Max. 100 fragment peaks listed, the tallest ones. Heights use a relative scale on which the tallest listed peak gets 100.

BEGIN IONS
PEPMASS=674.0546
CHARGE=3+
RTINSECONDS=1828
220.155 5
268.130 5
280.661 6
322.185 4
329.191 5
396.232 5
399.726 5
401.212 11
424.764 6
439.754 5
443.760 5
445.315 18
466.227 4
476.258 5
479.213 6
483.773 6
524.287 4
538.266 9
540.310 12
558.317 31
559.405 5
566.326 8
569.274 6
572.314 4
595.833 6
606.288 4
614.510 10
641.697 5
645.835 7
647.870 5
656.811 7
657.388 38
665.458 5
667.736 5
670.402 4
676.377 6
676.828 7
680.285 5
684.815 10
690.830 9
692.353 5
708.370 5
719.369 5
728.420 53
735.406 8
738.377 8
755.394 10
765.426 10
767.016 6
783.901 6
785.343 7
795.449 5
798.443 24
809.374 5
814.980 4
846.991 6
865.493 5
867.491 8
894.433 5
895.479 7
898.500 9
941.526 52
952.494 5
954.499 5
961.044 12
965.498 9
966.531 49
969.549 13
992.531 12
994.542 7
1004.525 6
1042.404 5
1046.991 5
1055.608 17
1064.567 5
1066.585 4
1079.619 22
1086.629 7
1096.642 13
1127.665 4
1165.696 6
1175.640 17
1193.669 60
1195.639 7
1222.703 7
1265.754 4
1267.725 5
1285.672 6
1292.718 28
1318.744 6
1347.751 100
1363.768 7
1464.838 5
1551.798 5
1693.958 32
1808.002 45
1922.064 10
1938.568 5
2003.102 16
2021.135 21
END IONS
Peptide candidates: {"VLDAVRGSPAINVAVHVFR": "almost certain, 99%"}
Precursor error: +2.1 ppm | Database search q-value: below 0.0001 | Protein: Transthyretin (TTR, P02766) | Species: Homo sapiens | Precursor neutral mass: 2019.142 Da | Order not fixed by the main ion series: A4-S8, P9-A10, H16-V17, F18-R19
Peak annotations: y2 322.185, y4 558.317, y5 657.388, y5++ 329.191, y6 728.420, y8 941.526, y11 1222.703, y16++ 846.991, y17 1808.002, y18++ 961.044, b8 798.443, b8++ 399.726, b10 966.531, b10++ 483.773, b11 1079.619, b11++ 540.310, b12 1193.669, b13 1292.718, b14 1363.768, y17-H2O++ 895.479, b12-H2O 1175.640, int(PAINVA) 566.326

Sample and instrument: Origin (species): Homo sapiens. Leaflet tissue homogenised in T-PER with protease inhibitors, acetone precipitation, urea, DTT/iodoacetamide, trypsin digestion, C18 ZipTip desalting; nanoUHPLC C18 (Bruker Fifteen column), timsTOF Pro DDA-PASEF, positive mode. Proteins were proteolysed with trypsin.